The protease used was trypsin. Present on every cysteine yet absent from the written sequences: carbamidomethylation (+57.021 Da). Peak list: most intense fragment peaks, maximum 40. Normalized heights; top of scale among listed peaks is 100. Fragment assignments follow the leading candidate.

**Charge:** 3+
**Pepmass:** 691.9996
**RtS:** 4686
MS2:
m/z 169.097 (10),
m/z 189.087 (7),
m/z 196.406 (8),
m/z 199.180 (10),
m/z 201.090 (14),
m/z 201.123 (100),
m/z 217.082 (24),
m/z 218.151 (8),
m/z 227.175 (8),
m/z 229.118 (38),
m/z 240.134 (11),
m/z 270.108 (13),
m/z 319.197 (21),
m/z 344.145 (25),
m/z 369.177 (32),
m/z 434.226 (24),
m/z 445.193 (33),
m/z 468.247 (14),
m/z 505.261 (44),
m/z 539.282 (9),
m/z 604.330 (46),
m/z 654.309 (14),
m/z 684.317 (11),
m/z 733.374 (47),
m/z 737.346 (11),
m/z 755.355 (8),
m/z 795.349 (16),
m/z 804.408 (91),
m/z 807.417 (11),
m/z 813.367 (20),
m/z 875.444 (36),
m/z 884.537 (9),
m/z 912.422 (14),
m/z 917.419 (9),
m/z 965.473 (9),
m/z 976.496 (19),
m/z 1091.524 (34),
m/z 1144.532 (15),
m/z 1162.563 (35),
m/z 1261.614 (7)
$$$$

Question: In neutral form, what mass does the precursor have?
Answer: With 1.00728 as the proton mass, (m/z − 1.00728) × 3 = 2072.977 Da.

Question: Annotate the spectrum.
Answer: internal PA (169.097), internal DT-CO (189.087), a2+ (201.123), internal DT (217.082), y2+ (218.151), b2+ (229.118), internal PAA (240.134), y3+ (319.197), b3+ (344.145), internal PAAE (369.177), y4+ (434.226), b4+ (445.193), internal PAAEV (468.247), y5+ (505.261), internal PAAEVA (539.282), y6+ (604.330), b7+ (684.317), y7+ (733.374), b8-H2O+ (795.349), y8+ (804.408), b8+ (813.367), y9+ (875.444), b9+ (912.422), b10-H2O+ (965.473), y10+ (976.496), y11+ (1091.524), y12-H2O+ (1144.532), y12+ (1162.563), y13+ (1261.614)

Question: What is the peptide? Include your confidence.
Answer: DLDTPAAEVADTAAEVADTAK [very high, 99%]

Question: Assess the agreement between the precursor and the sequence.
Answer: Compared with the calculated m/z (691.9989), the error amounts to +1.0 ppm.